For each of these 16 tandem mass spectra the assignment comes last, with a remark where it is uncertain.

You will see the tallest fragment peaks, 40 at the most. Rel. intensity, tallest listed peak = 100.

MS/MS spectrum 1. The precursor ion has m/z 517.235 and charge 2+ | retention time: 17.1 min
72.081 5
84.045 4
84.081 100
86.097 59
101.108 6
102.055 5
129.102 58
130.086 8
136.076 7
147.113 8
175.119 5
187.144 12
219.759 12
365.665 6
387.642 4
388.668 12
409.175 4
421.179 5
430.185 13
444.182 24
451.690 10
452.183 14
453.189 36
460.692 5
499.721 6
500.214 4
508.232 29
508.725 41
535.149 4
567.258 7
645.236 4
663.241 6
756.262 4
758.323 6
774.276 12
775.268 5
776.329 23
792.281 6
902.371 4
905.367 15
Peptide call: IKEWYEK + a calcium ion in place of two protons (+37.947 Da) (site open) 90%
Taxon: Homo sapiens; Neutral mass: 1032.455 Da
Peaks accounted for: 84.081 (imm K-NH3), 86.097 (imm L/I), 129.102 (y(1)-H2O), 508.725 (precursor-NH3(2+)), 508.232 (precursor-H2O(2+)), 444.182 (b(6)(2+)), 452.183 (y(6)-NH3(2+)), 774.276 (y(5)-H2O), 451.690 (y(6)-H2O(2+)), 130.086 (y(1)-NH3), 147.113 (y(1)), 136.076 (imm Y), 101.108 (imm K), 758.323 (b(5)), 792.281 (y(5)), 775.268 (y(5)-NH3), 460.692 (y(6)(2+)), 102.055 (imm E), 409.175 (b(3)), 645.236 (int(KE(+37.95)WY)), 84.045 (imm E-H2O), 902.371 (y(6)-H2O), 387.642 (y(5)-H2O(2+))

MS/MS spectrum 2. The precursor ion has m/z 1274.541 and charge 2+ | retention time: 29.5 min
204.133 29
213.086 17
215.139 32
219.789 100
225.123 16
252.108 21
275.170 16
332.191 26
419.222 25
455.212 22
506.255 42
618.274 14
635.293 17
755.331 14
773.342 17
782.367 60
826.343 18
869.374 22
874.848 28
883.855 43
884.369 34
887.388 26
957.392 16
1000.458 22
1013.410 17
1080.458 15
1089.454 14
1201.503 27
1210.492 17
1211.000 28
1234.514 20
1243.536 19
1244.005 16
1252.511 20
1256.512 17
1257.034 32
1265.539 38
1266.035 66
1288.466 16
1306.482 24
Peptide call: EIETYHNLLEGGQEDFESSGAGK with a calcium ion in place of two protons (+37.947 Da) (unlocalised) 90%
Taxon: Homo sapiens; Neutral mass: 2547.067 Da
Peaks accounted for: 1266.035 (precursor-NH3(2+)), 782.367 (y(8)), 883.855 (b(15)(2+)), 506.255 (y(6)), 1265.539 (precursor-H2O(2+)), 215.139 (a(2)), 204.133 (y(2)), 874.848 (b(15)-H2O(2+)), 332.191 (y(4)), 887.388 (b(7)), 419.222 (y(5)), 1306.482 (y(13)), 869.374 (b(7)-H2O), 1000.458 (b(8)), 455.212 (b(4)-H2O), 252.108 (int(HN)), 826.343 (b(14)(2+)), 635.293 (y(7)), 773.342 (b(6)), 1013.410 (b(17)-NH3(2+)), 275.170 (y(3)), 225.123 (b(2)-H2O), 957.392 (b(16)(2+)), 1288.466 (y(13)-H2O), 618.274 (b(5)-H2O), 755.331 (b(6)-H2O)

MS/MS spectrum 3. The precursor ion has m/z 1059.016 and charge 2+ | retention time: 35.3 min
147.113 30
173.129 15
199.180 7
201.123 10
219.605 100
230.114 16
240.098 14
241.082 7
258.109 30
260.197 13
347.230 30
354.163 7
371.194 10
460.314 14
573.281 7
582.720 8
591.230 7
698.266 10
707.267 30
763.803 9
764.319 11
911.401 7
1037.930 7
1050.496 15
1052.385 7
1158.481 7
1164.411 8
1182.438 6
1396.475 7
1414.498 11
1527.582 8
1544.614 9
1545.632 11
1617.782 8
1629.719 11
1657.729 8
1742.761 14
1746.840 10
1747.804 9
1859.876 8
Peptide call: QEIEC(+57.02)QNQEYSLLLSIK with a sodium ion in place of a proton (+21.982 Da); the site is not settled 90%
Taxon: Homo sapiens; Neutral mass: 2116.017 Da
Peaks accounted for: 147.113 (y(1)), 347.230 (y(3)), 258.109 (b(2)), 230.114 (a(2)), 1050.496 (precursor-NH3(2+)), 173.129 (int(SL-CO)), 460.314 (y(4)), 240.098 (b(2)-H2O), 260.197 (y(2)), 1629.719 (a(13)), 1746.840 (y(14)), 371.194 (b(3)), 201.123 (int(SL)), 1544.614 (b(12)), 1617.782 (y(13)), 1164.411 (b(9)-NH3), 1657.729 (b(13)), 354.163 (b(3)-NH3), 241.082 (b(2)-NH3)

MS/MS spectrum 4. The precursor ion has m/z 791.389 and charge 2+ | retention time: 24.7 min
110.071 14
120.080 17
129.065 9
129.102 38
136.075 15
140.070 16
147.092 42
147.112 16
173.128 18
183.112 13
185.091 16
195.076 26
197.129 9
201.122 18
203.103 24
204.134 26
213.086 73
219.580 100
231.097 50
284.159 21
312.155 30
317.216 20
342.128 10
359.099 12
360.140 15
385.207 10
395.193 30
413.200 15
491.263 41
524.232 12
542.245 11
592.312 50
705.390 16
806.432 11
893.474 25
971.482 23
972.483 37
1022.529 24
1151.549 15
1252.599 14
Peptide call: ETVTEESTITC(+71.04)LGK 90%
PTMs: propionamide on C11; Taxon: Plasmodium falciparum; Neutral mass: 1580.763 Da; Stretches of unproven order: E1-T2
Peaks accounted for: 213.086 (b(2)-H2O), 592.312 (y(5)), 231.097 (b(2)), 491.263 (y(4)), 129.102 (y(1)-H2O), 312.155 (b(3)-H2O), 204.134 (y(2)), 893.474 (y(8)), 1022.529 (y(9)), 203.103 (a(2)), 317.216 (y(3)), 201.122 (int(TV)), 173.128 (int(TV-CO)), 705.390 (y(6)), 147.112 (y(1)), 1151.549 (y(10)), 413.200 (b(4)-H2O), 360.140 (int(TEE)), 1252.599 (y(11)), 183.112 (int(TV-H2O)), 806.432 (y(7)), 542.245 (b(5)-H2O), 342.128 (int(TEE-H2O))

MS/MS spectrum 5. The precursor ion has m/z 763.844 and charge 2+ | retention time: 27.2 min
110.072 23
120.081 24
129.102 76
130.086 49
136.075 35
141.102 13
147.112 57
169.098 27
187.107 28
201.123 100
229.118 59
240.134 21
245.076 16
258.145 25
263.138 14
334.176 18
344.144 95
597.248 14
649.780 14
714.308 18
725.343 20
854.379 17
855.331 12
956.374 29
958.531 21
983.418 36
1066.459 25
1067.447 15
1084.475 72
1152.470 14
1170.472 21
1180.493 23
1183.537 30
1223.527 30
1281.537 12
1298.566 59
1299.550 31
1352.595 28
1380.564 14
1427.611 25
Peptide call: VEDVTEELENAEK with a sodium ion in place of a proton (+21.982 Da) (unlocalised) 90%
Taxon: Plasmodium falciparum; Neutral mass: 1525.673 Da
Peaks accounted for: 201.123 (a(2)), 344.144 (b(3)), 129.102 (y(1)-H2O), 1084.475 (y(9)), 229.118 (b(2)), 1298.566 (y(11)), 147.112 (y(1)), 130.086 (y(1)-NH3), 983.418 (y(8)), 1183.537 (y(10)), 258.145 (y(2)-H2O), 1066.459 (b(9)), 1427.611 (y(12)), 1180.493 (b(10)), 714.308 (y(12)(2+)), 854.379 (y(7)), 245.076 (int(ED)), 1067.447 (y(9)-NH3), 1380.564 (b(12)), 649.780 (y(11)(2+)), 1281.537 (y(11)-NH3)

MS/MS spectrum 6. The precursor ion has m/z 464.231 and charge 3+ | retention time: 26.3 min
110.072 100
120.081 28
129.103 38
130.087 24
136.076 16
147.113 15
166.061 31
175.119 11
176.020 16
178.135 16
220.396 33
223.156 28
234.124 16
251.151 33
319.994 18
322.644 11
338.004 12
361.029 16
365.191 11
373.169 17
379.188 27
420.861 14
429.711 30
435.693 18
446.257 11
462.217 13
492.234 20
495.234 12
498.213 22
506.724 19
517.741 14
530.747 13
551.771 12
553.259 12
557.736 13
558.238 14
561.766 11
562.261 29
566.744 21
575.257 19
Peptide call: IHIQLNEPFNK and a calcium ion in place of two protons (+37.947 Da), position not fixed by the fragments 30%
Neutral mass: 1389.671 Da
Peaks accounted for: 110.072 (imm H), 129.103 (y(1)-H2O), 251.151 (b(2)), 562.261 (y(9)-NH3(2+)), 120.081 (imm F), 223.156 (a(2)), 130.087 (y(1)-NH3), 492.234 (b(8)(2+)), 147.113 (y(1)), 561.766 (y(9)-H2O(2+))

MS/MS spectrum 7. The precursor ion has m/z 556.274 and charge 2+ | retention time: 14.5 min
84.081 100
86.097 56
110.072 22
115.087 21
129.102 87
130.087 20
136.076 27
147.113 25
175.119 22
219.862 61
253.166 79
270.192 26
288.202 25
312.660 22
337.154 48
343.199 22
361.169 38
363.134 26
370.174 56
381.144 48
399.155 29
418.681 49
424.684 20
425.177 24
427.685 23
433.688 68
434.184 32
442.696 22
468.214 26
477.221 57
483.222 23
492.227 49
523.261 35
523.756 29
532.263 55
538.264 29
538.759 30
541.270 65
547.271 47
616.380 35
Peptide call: LRSEIDNVK + a calcium ion in place of two protons (+37.947 Da) (site open) 40%
Neutral mass: 1110.533 Da
Peaks accounted for: 84.081 (imm K-NH3), 129.102 (y(1)-H2O), 253.166 (b(2)-NH3), 433.688 (b(7)(2+)), 86.097 (imm L/I), 547.271 (precursor-H2O(2+)), 270.192 (b(2)), 147.113 (y(1)), 425.177 (b(7)-NH3(2+)), 483.222 (b(8)(2+)), 343.199 (y(3)-NH3), 424.684 (b(7)-H2O(2+)), 130.087 (y(1)-NH3)

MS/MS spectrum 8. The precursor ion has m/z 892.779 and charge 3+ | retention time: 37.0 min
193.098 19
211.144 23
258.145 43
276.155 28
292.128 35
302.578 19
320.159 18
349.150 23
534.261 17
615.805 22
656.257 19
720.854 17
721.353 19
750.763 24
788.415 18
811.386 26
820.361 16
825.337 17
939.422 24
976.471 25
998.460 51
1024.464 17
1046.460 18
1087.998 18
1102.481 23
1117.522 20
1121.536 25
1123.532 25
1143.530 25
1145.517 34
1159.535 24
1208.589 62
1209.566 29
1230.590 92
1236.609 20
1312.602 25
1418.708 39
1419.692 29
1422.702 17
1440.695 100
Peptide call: VGYQADKVDFIPISGFEGDNLIEK with a sodium ion in place of a proton (+21.982 Da); the site is not settled 40%
Neutral mass: 2675.315 Da
Peaks accounted for: 1440.695 (y(13)), 258.145 (y(2)-H2O), 292.128 (int(SGF)), 276.155 (y(2)), 1143.530 (y(10)), 976.471 (b(9)), 1123.532 (b(10)), 939.422 (y(8)), 349.150 (int(GYQ)), 1236.609 (b(11)), 721.353 (y(13)(2+) iso1), 320.159 (b(3)), 1087.998 (b(20)(2+)), 788.415 (y(7)), 720.854 (y(13)(2+)), 1422.702 (y(13)-H2O)

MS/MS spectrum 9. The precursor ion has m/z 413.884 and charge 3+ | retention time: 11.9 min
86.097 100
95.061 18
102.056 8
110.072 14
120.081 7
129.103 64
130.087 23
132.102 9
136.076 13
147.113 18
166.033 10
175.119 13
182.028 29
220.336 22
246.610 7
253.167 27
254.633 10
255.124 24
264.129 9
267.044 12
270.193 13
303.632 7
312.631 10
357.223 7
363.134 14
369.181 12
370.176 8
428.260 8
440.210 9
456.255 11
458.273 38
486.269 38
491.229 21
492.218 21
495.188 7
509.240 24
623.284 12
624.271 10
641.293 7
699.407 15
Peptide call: LRSEIDNVKK with a calcium ion in place of two protons (+37.947 Da); the site is not settled 90%
Taxon: Homo sapiens; Neutral mass: 1238.630 Da
Peaks accounted for: 86.097 (imm L/I), 129.103 (y(1)-H2O), 458.273 (a(4)), 486.269 (b(4)), 253.167 (b(2)-NH3), 130.087 (y(1)-NH3), 147.113 (y(1)), 270.193 (b(2)), 623.284 (y(5)-H2O), 369.181 (y(6)-NH3(2+)), 624.271 (y(5)-NH3), 102.056 (imm E), 357.223 (b(3)), 641.293 (y(5)), 495.188 (int(D(+37.95)NVK))

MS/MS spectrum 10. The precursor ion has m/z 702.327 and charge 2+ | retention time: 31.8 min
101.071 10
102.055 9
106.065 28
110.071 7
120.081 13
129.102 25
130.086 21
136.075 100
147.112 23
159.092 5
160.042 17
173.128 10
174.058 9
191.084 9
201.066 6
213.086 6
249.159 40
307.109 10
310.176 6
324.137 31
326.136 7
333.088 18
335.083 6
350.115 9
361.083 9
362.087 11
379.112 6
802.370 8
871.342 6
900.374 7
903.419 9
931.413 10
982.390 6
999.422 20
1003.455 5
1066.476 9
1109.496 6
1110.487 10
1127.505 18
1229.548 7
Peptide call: YIQVFEEYYK with a sodium ion in place of a proton (+21.982 Da) (unlocalised) 90%
Taxon: Plasmodium falciparum; Neutral mass: 1402.639 Da
Peaks accounted for: 136.075 (imm Y), 249.159 (a(2)), 129.102 (y(1)-H2O), 147.112 (y(1)), 130.086 (y(1)-NH3), 1127.505 (y(8)), 120.081 (imm F), 1110.487 (y(8)-NH3), 101.071 (imm Q), 931.413 (b(7)), 102.055 (imm E), 903.419 (a(7)), 900.374 (y(6)), 310.176 (y(2)), 1109.496 (y(8)-H2O)

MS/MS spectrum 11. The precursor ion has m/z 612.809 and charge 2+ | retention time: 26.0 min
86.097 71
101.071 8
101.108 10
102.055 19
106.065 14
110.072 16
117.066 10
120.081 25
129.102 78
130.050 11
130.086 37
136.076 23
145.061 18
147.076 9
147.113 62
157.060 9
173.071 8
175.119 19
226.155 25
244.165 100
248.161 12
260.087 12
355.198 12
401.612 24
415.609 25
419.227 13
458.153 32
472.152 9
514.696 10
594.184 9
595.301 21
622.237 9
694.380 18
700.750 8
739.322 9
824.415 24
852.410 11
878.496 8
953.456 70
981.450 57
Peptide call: not identified
Neutral mass: 1223.603 Da

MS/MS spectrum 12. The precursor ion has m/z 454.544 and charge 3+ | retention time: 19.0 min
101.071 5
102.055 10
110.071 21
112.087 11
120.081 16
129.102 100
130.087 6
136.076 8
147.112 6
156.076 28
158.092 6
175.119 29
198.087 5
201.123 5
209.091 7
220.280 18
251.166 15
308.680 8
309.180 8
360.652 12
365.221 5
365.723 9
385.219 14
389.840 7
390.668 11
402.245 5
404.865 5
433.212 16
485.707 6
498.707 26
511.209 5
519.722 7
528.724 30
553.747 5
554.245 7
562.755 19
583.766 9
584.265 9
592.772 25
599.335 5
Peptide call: IKFEM(+15.99)EQNLR plus a calcium ion in place of two protons (+37.947 Da), site not determined 25%
Neutral mass: 1360.610 Da
Peaks accounted for: 175.119 (y(1)), 433.212 (precursor-CH4SO(3+)), 120.081 (imm F), 385.219 (y(3)-NH3), 112.087 (imm R-NH3), 102.055 (imm E), 158.092 (y(1)-NH3), 101.071 (imm Q), 402.245 (y(3))

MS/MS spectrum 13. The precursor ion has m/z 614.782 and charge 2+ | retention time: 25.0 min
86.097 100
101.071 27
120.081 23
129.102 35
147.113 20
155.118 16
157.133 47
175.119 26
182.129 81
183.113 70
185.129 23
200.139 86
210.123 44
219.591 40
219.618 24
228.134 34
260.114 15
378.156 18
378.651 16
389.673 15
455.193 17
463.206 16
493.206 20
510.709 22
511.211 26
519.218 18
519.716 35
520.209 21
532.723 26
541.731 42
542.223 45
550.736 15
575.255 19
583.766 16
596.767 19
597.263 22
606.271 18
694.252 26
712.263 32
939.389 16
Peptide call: unassigned
Neutral mass: 1227.549 Da

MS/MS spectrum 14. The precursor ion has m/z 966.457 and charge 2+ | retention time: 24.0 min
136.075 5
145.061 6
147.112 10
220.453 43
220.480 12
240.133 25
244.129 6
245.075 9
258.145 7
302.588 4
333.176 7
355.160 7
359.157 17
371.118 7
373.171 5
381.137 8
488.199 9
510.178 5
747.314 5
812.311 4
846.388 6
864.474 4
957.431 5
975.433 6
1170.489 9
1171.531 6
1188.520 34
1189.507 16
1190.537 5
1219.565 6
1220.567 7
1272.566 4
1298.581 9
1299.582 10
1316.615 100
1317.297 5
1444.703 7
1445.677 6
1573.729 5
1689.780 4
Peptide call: SGVDEKPMIEVTYQGEK with a sodium ion in place of a proton (+21.982 Da) (unlocalised) 90%
Taxon: Plasmodium falciparum; Neutral mass: 1930.899 Da
Peaks accounted for: 1316.615 (y(11)), 240.133 (int(EK-H2O)), 359.157 (b(4)), 1299.582 (y(11)-NH3), 147.112 (y(1)), 488.199 (b(5)), 1298.581 (y(11)-H2O), 245.075 (int(DE)), 258.145 (int(EK)), 355.160 (y(3)), 1220.567 (y(10) iso1), 1444.703 (y(12)), 975.433 (y(8)), 846.388 (y(7)), 145.061 (b(2)), 1219.565 (y(10)), 244.129 (b(3)), 136.075 (imm Y), 957.431 (precursor-H2O(2+)), 373.171 (int(DEK)), 1573.729 (y(13)), 747.314 (y(6))

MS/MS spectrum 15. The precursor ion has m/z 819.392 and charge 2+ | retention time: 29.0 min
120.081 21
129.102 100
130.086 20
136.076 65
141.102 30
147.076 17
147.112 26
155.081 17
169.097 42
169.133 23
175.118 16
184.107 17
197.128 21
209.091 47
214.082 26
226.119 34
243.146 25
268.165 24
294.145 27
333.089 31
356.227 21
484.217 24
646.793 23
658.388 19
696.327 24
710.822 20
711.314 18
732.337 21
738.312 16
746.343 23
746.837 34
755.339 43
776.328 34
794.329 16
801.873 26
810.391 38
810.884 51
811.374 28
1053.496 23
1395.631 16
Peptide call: NKLNDLEDALQQAK + a calcium ion in place of two protons (+37.947 Da) (site open) 90%
Taxon: Homo sapiens; Neutral mass: 1636.769 Da
Peaks accounted for: 129.102 (y(1)-H2O), 810.884 (precursor-NH3(2+)), 810.391 (precursor-H2O(2+)), 226.119 (b(2)-NH3), 811.374 (y(7)), 147.112 (y(1)), 243.146 (b(2)), 646.793 (b(11)(2+)), 1053.496 (y(9)), 746.343 (b(13)(2+)), 356.227 (b(3)), 710.822 (b(12)(2+)), 130.086 (y(1)-NH3), 658.388 (y(6)), 1395.631 (y(12)), 794.329 (y(7)-NH3)

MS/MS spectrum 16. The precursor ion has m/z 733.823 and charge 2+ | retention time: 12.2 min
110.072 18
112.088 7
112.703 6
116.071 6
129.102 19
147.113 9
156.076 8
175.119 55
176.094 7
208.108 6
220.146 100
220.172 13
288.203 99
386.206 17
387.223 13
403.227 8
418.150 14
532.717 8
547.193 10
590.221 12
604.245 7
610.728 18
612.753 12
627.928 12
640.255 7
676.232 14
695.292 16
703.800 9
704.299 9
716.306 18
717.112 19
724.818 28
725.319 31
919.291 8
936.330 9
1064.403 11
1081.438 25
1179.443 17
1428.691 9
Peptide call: KNHEEEMKDLR with a calcium ion in place of two protons (+37.947 Da); the site is not settled 90%
Taxon: Homo sapiens; Neutral mass: 1465.631 Da
Peaks accounted for: 288.203 (y(2)), 175.119 (y(1)), 725.319 (precursor-NH3(2+)), 724.818 (precursor-H2O(2+)), 110.072 (imm H), 1179.443 (b(9)), 386.206 (y(3)-NH3), 676.232 (b(5)), 590.221 (b(9)(2+)), 612.753 (y(9)(2+)), 1064.403 (b(8)), 547.193 (b(4)), 936.330 (b(7)), 403.227 (y(3)), 919.291 (b(7)-NH3), 532.717 (b(8)(2+)), 604.245 (y(9)-NH3(2+)), 112.088 (imm R-NH3)

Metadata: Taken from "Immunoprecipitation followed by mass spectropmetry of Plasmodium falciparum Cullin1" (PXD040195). The sample was taken from Plasmodium falciparum 3D7. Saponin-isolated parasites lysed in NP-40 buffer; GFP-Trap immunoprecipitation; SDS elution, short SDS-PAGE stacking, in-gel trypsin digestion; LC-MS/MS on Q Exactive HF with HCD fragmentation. Proteolytic enzyme: trypsin. Mass spectrometer Q Exactive HF, fragmentation HCD.